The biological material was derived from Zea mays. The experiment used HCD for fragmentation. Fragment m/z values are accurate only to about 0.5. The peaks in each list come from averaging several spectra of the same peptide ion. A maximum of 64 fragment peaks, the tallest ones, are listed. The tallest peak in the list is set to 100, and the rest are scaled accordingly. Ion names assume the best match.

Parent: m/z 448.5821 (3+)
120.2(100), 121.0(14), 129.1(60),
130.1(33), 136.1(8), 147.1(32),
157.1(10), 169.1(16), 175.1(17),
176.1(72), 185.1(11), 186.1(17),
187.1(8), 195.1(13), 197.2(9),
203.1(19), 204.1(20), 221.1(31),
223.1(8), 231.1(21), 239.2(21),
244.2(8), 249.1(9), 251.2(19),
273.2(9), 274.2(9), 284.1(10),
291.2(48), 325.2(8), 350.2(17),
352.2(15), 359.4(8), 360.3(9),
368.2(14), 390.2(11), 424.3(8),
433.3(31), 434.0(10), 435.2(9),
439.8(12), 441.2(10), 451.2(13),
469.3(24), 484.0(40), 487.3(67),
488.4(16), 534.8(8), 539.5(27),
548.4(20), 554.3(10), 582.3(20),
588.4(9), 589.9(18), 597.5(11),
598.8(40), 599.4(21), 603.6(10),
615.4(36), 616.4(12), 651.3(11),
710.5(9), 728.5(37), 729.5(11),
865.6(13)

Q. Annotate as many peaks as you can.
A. 147.1 (y1 +K), 204.1 (y2 +G), 291.2 (y3 +S), 390.2 (y4 +V), 487.3 (y5 +P), 244.2 (y5++), 615.4 (y6 +K), 728.5 (y7 +L), 865.6 (y8 +H), 433.3 (y8++), 484.0 (y9++ +T), 548.4 (y10++ +E), 598.8 (y11++ +T), 249.1 (b2 +FT), 129.1 (y1-H2O), 186.1 (y2-H2O), 273.2 (y3-H2O), 274.2 (y3-NH3), 424.3 (y8-H2O++), 221.1 (a2), 350.2 (a3), 120.2 (immonium F), 488.4 (y5 M+1), 616.4 (y6 M+1), 729.5 (y7 M+1)

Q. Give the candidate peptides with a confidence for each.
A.
1. FTETHLKPVSGK	near certain

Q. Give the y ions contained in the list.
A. y1, y2, y3, y4, y5, y6, y7, y8, y9, y10 and y11.